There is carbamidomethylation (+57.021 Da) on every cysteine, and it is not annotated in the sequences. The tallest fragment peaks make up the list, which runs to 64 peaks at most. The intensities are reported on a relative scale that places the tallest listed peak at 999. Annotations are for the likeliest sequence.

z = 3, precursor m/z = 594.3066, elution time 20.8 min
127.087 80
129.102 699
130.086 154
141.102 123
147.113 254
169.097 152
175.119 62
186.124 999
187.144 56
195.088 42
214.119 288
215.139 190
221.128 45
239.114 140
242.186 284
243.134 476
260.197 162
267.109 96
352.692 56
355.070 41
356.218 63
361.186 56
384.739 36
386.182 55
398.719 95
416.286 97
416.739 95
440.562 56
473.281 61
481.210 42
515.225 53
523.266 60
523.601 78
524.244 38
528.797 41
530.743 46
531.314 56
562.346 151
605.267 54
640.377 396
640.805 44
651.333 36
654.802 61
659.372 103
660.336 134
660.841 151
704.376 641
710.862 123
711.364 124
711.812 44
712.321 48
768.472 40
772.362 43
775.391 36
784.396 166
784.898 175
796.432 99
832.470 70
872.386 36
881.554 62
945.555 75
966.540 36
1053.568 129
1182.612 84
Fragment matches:
- y_1-H2O+, 129.102
- y_1-NH3+, 130.086
- y_1+, 147.113
- a_2+, 186.124
- b_2+, 214.119
- y_2-H2O+, 242.186
- y_2+, 260.197
- b_3+, 361.186
- internal FTH, 386.182
- y_7++, 398.719
- y_4+, 416.286
- internal FTHE, 515.225
- y_14+++, 523.266
- y_14+++ isotope, 523.601
- y_5+, 531.314
- y_12-H2O++, 651.333
- y_6+, 659.372
- y_12++, 660.336
- y_12++ isotope, 660.841
- y_13++, 710.862
- y_13++ isotope, 711.364
- y_14-H2O++, 775.391
- y_14++, 784.396
- y_14++ isotope, 784.898
- y_7+, 796.432
- b_8+, 872.386
- y_9+, 966.540
- y_10+, 1053.568
- y_11+, 1182.612
Proposed sequence: NVFTHESGIHQDGVLK (0.99)
Calculated monoisotopic mass: 1779.8904 Da
Bonds covered: 13 of 15
Protein: 2-isopropylmalate synthase (leuA, A3DF94)
Protein positions: 290-305
Taxon: Acetivibrio thermocellus

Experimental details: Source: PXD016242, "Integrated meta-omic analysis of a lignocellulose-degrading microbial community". Recorded for this sample: organism: SEM1b microbial consortium (Ruminiclostridium thermocellum, Coprothermobacter proteolyticus, Methanothermobacter thermautotrophicus and others); material: cells from culture; medium: spruce cellulose medium; time: 23 h. Protein cleavage by trypsin. Peptides were fragmented with HCD and the spectra were recorded on Q Exactive.